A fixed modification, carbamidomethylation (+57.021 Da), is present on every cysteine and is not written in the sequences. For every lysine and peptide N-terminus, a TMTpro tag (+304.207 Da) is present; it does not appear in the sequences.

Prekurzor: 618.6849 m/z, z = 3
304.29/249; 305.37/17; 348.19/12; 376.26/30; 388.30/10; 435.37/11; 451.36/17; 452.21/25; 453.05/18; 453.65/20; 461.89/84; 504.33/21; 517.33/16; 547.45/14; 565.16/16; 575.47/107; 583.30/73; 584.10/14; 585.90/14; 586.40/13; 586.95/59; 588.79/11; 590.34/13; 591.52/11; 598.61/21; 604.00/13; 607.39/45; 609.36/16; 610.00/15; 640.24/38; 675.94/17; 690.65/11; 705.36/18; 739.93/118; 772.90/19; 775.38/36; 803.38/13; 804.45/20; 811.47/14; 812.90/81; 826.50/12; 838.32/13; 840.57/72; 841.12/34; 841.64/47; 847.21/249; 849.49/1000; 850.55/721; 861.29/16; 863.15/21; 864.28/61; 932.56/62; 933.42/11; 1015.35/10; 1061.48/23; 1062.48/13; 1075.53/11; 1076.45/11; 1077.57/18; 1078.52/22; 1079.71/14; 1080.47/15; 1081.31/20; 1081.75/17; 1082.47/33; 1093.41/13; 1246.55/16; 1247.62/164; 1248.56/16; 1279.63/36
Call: AGAAPMETVDKR (prob. 0.99)
Modifications: only the fixed ones; Formula: C67[13C]14H138N18[15N]4O24S; Bonds covered: 6 of 11
Assignments:
mz,ion
304.29,y(2)(2+)
376.26,b(1)
461.89,y(5)(2+)
504.33,b(3)
575.47,b(4)
607.39,y(2)
640.24,y(8)(2+)
739.93,y(11)(2+)
840.57,b(11)(2+)
932.56,b(7)
933.42,b(7)+i
1247.62,b(10)
1248.56,b(10)+i
1279.63,y(8)

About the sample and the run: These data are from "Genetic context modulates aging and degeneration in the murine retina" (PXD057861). The sample derives from Mus musculus. Sample conditions: material: retina; mixed conditions: nine mouse strains at 4, 12 and 18 months, both sexes, plus pooled carrier channel. The sample was digested using trypsin. Spectra were acquired by CID fragmentation; the instrument was Orbitrap Eclipse. The fragment scans are low resolution (about ±0.5 m/z).